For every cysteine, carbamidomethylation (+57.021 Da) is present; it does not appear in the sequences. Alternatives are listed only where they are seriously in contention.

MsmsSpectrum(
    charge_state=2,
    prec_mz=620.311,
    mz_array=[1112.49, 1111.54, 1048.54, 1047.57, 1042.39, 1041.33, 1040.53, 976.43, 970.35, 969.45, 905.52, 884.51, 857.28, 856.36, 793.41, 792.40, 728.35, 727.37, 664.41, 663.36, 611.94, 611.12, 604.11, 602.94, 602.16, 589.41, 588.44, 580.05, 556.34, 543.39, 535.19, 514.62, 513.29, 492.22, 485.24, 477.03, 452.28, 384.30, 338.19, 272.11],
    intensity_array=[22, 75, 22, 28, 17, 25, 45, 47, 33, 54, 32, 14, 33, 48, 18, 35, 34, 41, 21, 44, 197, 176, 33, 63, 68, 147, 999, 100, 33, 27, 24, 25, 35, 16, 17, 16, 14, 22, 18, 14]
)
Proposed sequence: KAALEM[Oxidation]QNYR
Certainty: 0.99
Modified residues: oxidation on M6 | Chemical formula: C52H86N16O17S | Calculated mass: 1238.6078 Da | Bond coverage: 7 of 9 | Protein: Protein Smaug homolog 2 (SAMD4B, Q5PRF9) | Protein's organism: Homo sapiens | Precursor neutral mass: 1238.607 Da | Stretches of unproven order: M6-Q7, Y9-R10
Peak assignments:
338.19 y2
452.28 y3
727.37 y5
856.36 y6
969.45 y7
1040.53 y8
1111.54 y9
556.34 y9(2+)
384.30 b4
513.29 b5
884.51 b8-H2O
1047.57 b9-H2O
611.12 p-H2O(2+)
857.28 y6 13C
970.35 y7 13C
1041.33 y8 13C
1112.49 y9 13C

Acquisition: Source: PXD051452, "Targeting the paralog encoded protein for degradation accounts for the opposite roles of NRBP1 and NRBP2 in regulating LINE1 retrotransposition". The sample material stems from Homo sapiens. Recorded for this sample: strain: MCF-7; material: cells; extract: immunoprecipitate, in-gel trypsin digest. Proteins were cut into peptides with trypsin. Fragments were measured at unit resolution, so match them within 0.5 m/z.